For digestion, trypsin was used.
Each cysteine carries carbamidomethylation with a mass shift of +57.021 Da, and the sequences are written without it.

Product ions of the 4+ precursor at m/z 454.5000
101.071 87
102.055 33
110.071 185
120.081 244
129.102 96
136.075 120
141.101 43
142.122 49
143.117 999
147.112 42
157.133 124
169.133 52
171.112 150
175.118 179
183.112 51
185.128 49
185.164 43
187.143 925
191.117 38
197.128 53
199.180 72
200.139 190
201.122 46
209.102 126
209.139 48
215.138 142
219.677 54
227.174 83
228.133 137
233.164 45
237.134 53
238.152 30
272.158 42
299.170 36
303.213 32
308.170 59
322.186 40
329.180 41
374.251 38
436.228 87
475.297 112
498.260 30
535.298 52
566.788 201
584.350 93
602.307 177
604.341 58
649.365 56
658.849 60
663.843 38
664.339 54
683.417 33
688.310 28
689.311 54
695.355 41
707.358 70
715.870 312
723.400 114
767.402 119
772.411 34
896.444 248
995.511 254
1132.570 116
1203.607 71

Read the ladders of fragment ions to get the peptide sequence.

The precursor at m/z 454.5000, charge 4+, has a neutral mass of 1813.971 Da.

y series, read from the C-terminus, beginning at water plus a proton (19.018):
y1 175.118: +156.100 = R
y2 303.213: +128.095 = K
y3 374.251: +71.038 = A
y4 475.297: +101.046 = T
y5 604.341: +129.044 = E
y6 767.402: +163.061 = Y
y7 896.444: +129.042 = E
y8 995.511: +99.067 = V
y9 1132.570: +137.059 = H
y10 1203.607: +71.037 = A
MH+ exceeds the last y ion by 611.37, corresponding to an unread stretch

Start at 1.007 (a proton) and follow the b series from the N-terminus:
b2 171.112: +170.105 = a mass that would fit A + V, or G + L/I
b3 272.158: +101.046 = T

The complement of y 1203.607 lies 340.22 from b 272.158: an unread stretch

These steps get as far as {170.105}T{340.22}AHVEYETAKR, leaving the gaps open.

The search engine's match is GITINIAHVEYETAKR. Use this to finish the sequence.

170.105 Da is GI, whose residues add up to 170.106.
340.22 Da is INI, whose residues add up to 340.211.
The peptide's calculated mass is 1813.969 Da.

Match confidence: 99%
Explained peaks: 102.055 (immonium E); 110.071 (immonium H); 136.075 (immonium Y); 143.117 (a2); 157.133 (internal IA-CO); 171.112 (b2); 175.118 (y1); 185.128 (internal IA); 187.143 (internal IT-CO); 197.128 (internal IT-H2O); 200.139 (internal AK); 209.102 (internal AH); 209.139 (internal HV-CO); 215.138 (internal IT); 228.133 (internal IN); 237.134 (internal HV); 238.152 (y4++); 272.158 (b3); 299.170 (internal NIA); 303.213 (y2); 308.170 (internal AHV); 322.186 (internal IAH); 329.180 (internal TIN); 374.251 (y3); 436.228 (internal NIAH); 475.297 (y4); 498.260 (y8++); 566.788 (y9++); 602.307 (y10++); 604.341 (y5); 658.849 (y11++); 707.358 (y12-NH3++); 715.870 (y12++); 767.402 (y6); 772.411 (y13++); 896.444 (y7); 995.511 (y8); 1132.570 (y9); 1203.607 (y10)